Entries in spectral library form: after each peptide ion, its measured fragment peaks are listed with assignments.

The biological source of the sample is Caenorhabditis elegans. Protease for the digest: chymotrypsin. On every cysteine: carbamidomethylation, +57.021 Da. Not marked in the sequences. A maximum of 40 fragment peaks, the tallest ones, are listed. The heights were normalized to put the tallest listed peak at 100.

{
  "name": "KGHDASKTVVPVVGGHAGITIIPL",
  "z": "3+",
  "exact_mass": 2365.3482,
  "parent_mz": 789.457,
  "mz_values": [197.129, 229.155, 323.183, 438.211, 493.253, 509.248, 519.305, 576.290, 596.280, 618.337, 675.359, 724.376, 760.448, 825.424, 871.480, 889.491, 924.492, 984.565, 995.565, 1002.574, 1023.561, 1115.655, 1219.681, 1318.748, 1432.790, 1541.858, 1569.852, 1612.893, 1639.887, 1640.891, 1697.911, 1783.001, 1810.996, 1868.027, 1894.034, 1912.046, 1990.118, 2007.117, 2025.128, 2138.216],
  "intensity_values": [3, 100, 4, 7, 3, 4, 3, 4, 5, 5, 10, 9, 3, 4, 17, 7, 10, 5, 4, 6, 39, 4, 6, 6, 7, 6, 12, 5, 5, 9, 21, 8, 11, 5, 29, 9, 4, 7, 7, 3],
  "annotation": ["VP internal", "y2", "b3", "b4", "", "b5", "", "", "b6", "", "", "b7", "", "b8", "", "", "b9", "", "a10", "", "b10", "", "b12", "b13", "b15", "a16", "b16", "a17", "", "b17", "b18", "a19", "b19", "", "b20-H2O", "b20", "", "b21-H2O", "b21", "b22"]
}
Conf.: 99%

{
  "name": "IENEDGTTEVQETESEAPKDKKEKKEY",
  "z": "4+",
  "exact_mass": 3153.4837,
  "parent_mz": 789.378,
  "mz_values": [185.092, 199.072, 203.103, 213.087, 215.139, 216.098, 226.083, 226.155, 228.135, 231.098, 240.135, 243.134, 244.093, 257.198, 258.109, 357.177, 386.241, 439.220, 567.314, 824.345, 824.452, 854.508, 952.549, 982.607, 989.407, 1067.569, 1111.646, 1292.725, 1363.761, 1398.760, 1628.852, 1708.880, 1739.883, 1809.928, 1920.959, 1938.971, 2031.996, 2050.007, 2067.029, 2166.092],
  "intensity_values": [24, 29, 34, 28, 73, 21, 31, 30, 21, 55, 32, 59, 46, 24, 21, 32, 21, 46, 30, 37, 27, 28, 49, 29, 25, 24, 26, 100, 53, 33, 21, 23, 20, 56, 25, 47, 20, 81, 28, 30],
  "annotation": ["TT-H2O internal", "", "TT internal", "TE-H2O internal", "a2", "EN-CO internal", "EN-H2O internal", "PK internal", "VQ internal", "TE internal", "", "b2", "EN internal", "KK internal", "QE internal", "b3", "KKE internal", "y3", "y4", "", "y6", "", "y7", "", "b9", "y8", "", "y10", "y11", "", "", "y14", "", "y15", "y16-H2O", "y16", "", "y17-NH3", "y17", "y18"]
}
Conf.: 99%

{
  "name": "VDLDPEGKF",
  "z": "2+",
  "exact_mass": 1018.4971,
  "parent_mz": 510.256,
  "mz_values": [120.081, 122.081, 129.103, 143.118, 166.087, 169.098, 186.124, 199.108, 201.124, 213.088, 215.103, 227.103, 229.119, 263.140, 282.182, 284.125, 294.182, 325.151, 328.187, 342.131, 344.146, 351.204, 394.210, 399.152, 412.220, 430.231, 443.214, 480.246, 483.341, 490.231, 527.247, 541.278, 559.289, 565.321, 577.299, 593.313, 629.327, 692.326, 805.410, 920.437],
  "intensity_values": [6, 4, 30, 5, 7, 19, 34, 10, 14, 5, 43, 27, 14, 4, 5, 16, 12, 7, 4, 7, 8, 30, 5, 6, 41, 5, 3, 8, 25, 4, 5, 6, 5, 3, 100, 14, 5, 10, 7, 11],
  "annotation": ["Imm-F", "", "", "", "y1", "", "GK internal", "PE-CO internal", "DL-CO internal", "DP internal", "b2", "PE internal", "DL internal", "", "", "PEG internal", "y2", "", "b3", "DPE internal", "DLD internal", "y3", "", "DPEG internal", "PEGK internal", "", "b4", "y4", "", "", "", "", "y5-H2O", "", "y5", "", "", "y6", "y7", "y8"]
}
Conf.: 99%

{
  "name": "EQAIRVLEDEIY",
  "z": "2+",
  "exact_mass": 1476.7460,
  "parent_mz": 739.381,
  "mz_values": [136.076, 147.898, 147.909, 147.928, 165.055, 182.081, 217.082, 240.098, 245.077, 258.109, 295.165, 311.135, 474.751, 580.321, 592.230, 613.332, 679.391, 682.427, 693.857, 699.860, 702.864, 708.862, 717.868, 726.412, 730.875, 792.477, 797.457, 810.487, 898.501, 921.519, 926.493, 939.540, 1036.542, 1054.555, 1137.589, 1155.603, 1165.582, 1183.598, 1220.658, 1268.684],
  "intensity_values": [9, 5, 6, 7, 11, 17, 10, 15, 9, 7, 7, 18, 11, 6, 5, 13, 9, 6, 8, 6, 23, 7, 22, 7, 6, 8, 7, 12, 6, 10, 10, 7, 35, 65, 7, 29, 21, 100, 5, 8],
  "annotation": ["Imm-Y", "", "", "", "", "y1", "ED-CO internal", "b2-H2O", "ED internal", "b2", "y2", "b3-H2O", "", "b5-H2O", "", "", "b6-H2O", "", "", "", "", "", "", "", "precursor-NH3++", "b7-H2O", "", "b7", "", "b8-H2O", "", "b8", "y8", "b9", "", "a10", "b10-H2O", "b10", "y10", ""]
}
Conf.: 99%